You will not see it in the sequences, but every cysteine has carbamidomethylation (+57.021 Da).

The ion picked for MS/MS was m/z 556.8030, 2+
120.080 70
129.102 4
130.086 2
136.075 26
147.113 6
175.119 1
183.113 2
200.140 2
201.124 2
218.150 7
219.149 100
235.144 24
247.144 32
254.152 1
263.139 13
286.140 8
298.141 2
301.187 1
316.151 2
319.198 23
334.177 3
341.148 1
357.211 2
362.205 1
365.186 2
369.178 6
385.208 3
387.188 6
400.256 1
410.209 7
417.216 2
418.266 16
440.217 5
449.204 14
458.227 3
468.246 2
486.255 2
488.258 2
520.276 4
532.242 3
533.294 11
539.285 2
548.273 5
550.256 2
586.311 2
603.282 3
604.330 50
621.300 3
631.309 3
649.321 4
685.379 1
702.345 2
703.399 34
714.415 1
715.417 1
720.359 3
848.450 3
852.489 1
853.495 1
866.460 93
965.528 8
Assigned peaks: 147.113 y(1), 218.150 y(2), 319.198 y(3), 418.266 y(4), 533.294 y(5), 604.330 y(6), 703.399 y(7), 866.460 y(8), 965.528 y(9), 247.144 b(2), 410.209 b(3), 129.102 y(1)-H2O, 130.086 y(1)-NH3, 200.140 y(2)-H2O, 201.124 y(2)-NH3, 301.187 y(3)-H2O, 400.256 y(4)-H2O, 848.450 y(8)-H2O, 219.149 a(2), 235.144 VY-CO internal, 263.139 VY internal, 286.140 VAD internal, 298.141 DVT-H2O internal, 316.151 DVT internal, 334.177 YVA internal, 362.205 VYV internal, 385.208 VADV internal, 387.188 ADVT internal, 449.204 YVAD internal, 120.080 imm. F, 136.075 imm. Y
Top candidate: FVYVADVTAK (99%)
Modified residues: none | Molecular formula: C53H81N11O15 | Calculated mass: 1111.5914 Da | Matched intensity: 89% | Bond coverage: 9 of 9 | Protein match: Serum paraoxonase/lactonase 3 (Pon3, Q62087) | Protein positions: 233-242 | Species: Mus musculus | Measured neutral mass: 1111.591 Da | Order not shown by the fragments: none

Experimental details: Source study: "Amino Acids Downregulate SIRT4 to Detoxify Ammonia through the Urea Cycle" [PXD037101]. Taxon: Mus musculus. The study asks how amino acids regulate ammonia removal and shows that SIRT4 removes lysine carbamylation from ornithine transcarbamylase (OTC K307) to inactivate it. These two runs are carbamyl-lysine-enriched peptide analyses of mouse liver, used to screen for carbamylated proteins. Experimental condition: material: liver; extract: carbamyl-lysine peptide immunoenrichment. Protease used: trypsin. MS2 spectra: HCD, acquired on Orbitrap Fusion Lumos.